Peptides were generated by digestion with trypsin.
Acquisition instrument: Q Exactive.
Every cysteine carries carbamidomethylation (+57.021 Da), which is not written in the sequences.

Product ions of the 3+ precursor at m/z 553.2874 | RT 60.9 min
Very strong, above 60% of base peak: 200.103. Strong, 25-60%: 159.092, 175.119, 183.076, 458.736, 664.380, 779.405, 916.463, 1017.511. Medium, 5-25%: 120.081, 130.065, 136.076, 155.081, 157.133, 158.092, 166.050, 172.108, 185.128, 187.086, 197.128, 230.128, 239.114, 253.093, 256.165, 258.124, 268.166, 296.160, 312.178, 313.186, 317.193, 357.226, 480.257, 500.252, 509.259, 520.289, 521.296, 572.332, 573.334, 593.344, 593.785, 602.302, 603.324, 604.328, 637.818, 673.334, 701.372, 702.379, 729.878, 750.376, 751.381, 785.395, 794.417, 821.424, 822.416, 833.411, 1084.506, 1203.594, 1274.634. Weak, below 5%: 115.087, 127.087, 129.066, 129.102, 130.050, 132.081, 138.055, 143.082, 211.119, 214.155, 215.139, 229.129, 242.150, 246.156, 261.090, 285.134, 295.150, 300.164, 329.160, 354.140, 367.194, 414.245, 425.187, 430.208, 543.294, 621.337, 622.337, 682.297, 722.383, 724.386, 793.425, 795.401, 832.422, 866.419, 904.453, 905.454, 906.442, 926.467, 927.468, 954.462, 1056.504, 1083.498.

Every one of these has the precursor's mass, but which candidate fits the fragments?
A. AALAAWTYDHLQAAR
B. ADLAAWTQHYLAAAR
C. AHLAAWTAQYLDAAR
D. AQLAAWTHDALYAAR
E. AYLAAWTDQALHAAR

AQLAAWTHDALYAAR, listed as D. Series b and y, matched ions: 5 for A, 4 for B, 5 for C, 19 for D and 3 for E.

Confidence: 99%
Identified fragments:
int(AA-CO): 115.087
Imm-Y: 136.076
int(AA): 143.082
int(LA-CO): 157.133
y1-NH3: 158.092
Imm-W: 159.092
a2: 172.108
y1: 175.119
b2-NH3: 183.076
int(LA): 185.128
b2: 200.103
int(TH-CO): 211.119
int(QL-CO): 214.155
y2-NH3: 229.129
int(AW-CO): 230.128
int(TH): 239.114
int(QL): 242.150
y2: 246.156
int(HD): 253.093
int(LAA): 256.165
int(AW): 258.124
b3-NH3: 296.160
y3-NH3: 300.164
b3: 313.186
y3: 317.193
int(AAW): 329.160
int(THD): 354.140
b4-NH3: 367.194
int(AAWT): 430.208
y8++: 458.736
y4: 480.257
y9-H2O++: 500.252
y9++: 509.259
y5: 593.344
y10-NH3++: 593.785
y10++: 602.302
y11++: 637.818
y6: 664.380
y12++: 673.334
y13++: 729.878
y7: 779.405
y14-NH3++: 785.395
y8: 916.463
y9: 1017.511
y10: 1203.594
y11: 1274.634